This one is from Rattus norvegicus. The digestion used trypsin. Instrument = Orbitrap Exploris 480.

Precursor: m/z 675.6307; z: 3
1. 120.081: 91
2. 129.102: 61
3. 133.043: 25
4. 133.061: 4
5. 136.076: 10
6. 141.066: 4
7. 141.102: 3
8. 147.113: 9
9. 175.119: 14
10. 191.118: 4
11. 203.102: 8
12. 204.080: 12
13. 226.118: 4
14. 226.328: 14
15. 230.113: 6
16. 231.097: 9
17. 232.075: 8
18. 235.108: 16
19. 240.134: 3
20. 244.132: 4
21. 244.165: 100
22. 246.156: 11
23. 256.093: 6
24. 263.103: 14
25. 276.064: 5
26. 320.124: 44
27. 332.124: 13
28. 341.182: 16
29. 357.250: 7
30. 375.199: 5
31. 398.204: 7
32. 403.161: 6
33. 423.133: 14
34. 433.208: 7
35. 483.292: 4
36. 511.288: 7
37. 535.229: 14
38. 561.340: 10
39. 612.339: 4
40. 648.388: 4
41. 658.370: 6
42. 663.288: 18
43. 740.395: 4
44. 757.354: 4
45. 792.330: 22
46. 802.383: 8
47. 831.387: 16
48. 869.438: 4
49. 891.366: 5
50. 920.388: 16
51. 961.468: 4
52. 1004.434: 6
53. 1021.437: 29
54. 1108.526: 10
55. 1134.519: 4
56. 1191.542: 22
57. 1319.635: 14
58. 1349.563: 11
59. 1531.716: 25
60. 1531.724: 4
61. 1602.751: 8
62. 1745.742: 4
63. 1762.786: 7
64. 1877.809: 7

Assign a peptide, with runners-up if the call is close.
FDC[+57.0215]APDKGITQEQC[+57.0215]EAR
Match probability: 0.99

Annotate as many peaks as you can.
| m/z | ion |
|---|---|
| 120.081 | imm(F) |
| 133.043 | imm(C(cam)) |
| 175.119 | y1 |
| 204.080 | int C[+57.0215]A-CO |
| 230.113 | int TQ |
| 232.075 | int C[+57.0215]A |
| 235.108 | a2 |
| 246.156 | y2 |
| 263.103 | b2 |
| 276.064 | int DC[+57.0215] |
| 341.182 | int PDK |
| 375.199 | y3 |
| 398.204 | int PDKG |
| 423.133 | b3 |
| 511.288 | int PDKGI |
| 535.229 | y4 |
| 612.339 | int PDKGIT |
| 663.288 | y5 |
| 757.354 | y13-H2O++ |
| 792.330 | y6 |
| 891.366 | b8 |
| 920.388 | y7 |
| 1021.437 | y8 |
| 1134.519 | y9 |
| 1191.542 | y10 |
| 1319.635 | y11 |
| 1531.716 | y13 |
| 1602.751 | y14 |
| 1745.742 | y15-NH3 |
| 1762.786 | y15 |
| 1877.809 | y16 |

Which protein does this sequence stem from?
Lysosomal alpha-glucosidase (Gaa, Q6P7A9), residues 90 to 106.